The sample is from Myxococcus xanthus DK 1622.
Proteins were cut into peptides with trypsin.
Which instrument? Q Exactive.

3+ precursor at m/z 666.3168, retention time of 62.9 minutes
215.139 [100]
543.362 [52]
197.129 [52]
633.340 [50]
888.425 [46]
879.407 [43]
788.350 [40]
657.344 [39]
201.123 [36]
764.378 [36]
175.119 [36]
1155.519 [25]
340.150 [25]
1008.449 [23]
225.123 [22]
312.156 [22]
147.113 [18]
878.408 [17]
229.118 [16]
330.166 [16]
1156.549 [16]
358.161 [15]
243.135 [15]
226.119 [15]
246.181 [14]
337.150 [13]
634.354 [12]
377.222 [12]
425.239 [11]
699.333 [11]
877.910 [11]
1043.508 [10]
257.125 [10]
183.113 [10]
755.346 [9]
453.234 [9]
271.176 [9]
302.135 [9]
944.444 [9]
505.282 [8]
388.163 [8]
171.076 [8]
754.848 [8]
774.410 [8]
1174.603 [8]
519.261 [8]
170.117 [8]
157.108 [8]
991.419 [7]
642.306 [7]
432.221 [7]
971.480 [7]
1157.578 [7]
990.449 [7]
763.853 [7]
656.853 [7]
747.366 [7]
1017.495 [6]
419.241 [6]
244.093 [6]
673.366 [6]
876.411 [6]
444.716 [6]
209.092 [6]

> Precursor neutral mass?
Result 1995.929 Da; calc: (m/z − 1.00728) × 3.

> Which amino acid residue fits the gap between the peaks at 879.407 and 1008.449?
They sit 129.042 apart, and that matches glutamate (E) (residue mass 129.043).

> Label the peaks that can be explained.
147.11,y1
201.12,internal-ID-CO
215.14,a2
225.12,b2-H2O
229.12,internal-ID
243.14,b2
244.09,internal-EN
246.18,y2
257.13,internal-GAQ
330.17,a3
340.15,b3-H2O
358.16,b3
377.22,y3
388.16,internal-MGAQ
453.23,b4-H2O
505.28,y4
633.34,y6
642.31,y11++
699.33,y12++
754.85,y13-H2O++
755.35,y13-NH3++
763.85,y13++
764.38,y7
877.91,y15++
878.41,y15++ isotope
879.41,y8
971.48,b8-H2O
991.42,y9-NH3
1008.45,y9
1155.52,y10

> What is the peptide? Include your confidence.
EIDLENKFEN[Deamidated]MGAQMVK
Estimated confidence: very high

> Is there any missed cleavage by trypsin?
The sequence shows 1: after K7.

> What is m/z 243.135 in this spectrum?
At m/z 243.135: b2, corresponding to the first 2 residues (EI), charge 1+.

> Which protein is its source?
Chaperonin GroEL 1 (groEL1, Q1D3Y5), residues 59 to 75.